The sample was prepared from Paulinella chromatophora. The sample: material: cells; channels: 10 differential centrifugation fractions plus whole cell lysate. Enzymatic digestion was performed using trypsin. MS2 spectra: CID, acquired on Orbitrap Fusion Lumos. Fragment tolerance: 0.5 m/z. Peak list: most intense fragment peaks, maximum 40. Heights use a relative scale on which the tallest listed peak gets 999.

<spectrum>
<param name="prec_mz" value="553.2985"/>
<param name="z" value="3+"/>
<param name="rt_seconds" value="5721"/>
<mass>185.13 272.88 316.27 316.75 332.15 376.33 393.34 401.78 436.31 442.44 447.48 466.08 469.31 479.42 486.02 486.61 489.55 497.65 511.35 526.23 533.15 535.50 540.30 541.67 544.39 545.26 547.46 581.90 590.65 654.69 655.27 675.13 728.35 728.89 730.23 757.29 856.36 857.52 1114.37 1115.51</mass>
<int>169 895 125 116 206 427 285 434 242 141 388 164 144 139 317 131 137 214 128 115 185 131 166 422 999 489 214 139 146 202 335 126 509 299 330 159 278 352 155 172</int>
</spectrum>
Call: LAFFDYVGNSPAK[TMT6plex]
Reliability: almost certain, 99%
Chemical formula: C76[13C]4H117N16[15N]O21; Calculated mass: 1656.8714 Da; Precursor error: +1.3 ppm; Matched intensity: 56%; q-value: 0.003; Measured neutral mass: 1656.874 Da; Order not shown by the fragments: L1-A2, G8-N9
Fragment annotation:
185.13	b2
272.88	y3^2
316.27	y4^2
332.15	b3
376.33	y1
401.78	y6^2
442.44	y7-H2O^2
447.48	y2
479.42	b4
533.15	y8^2
544.39	y3
545.26	y3 isotope
547.46	precursor-H2O^3
590.65	y9^2
728.35	y11-H2O^2 or y5-NH3
757.29	b6
856.36	b7
1114.37	b10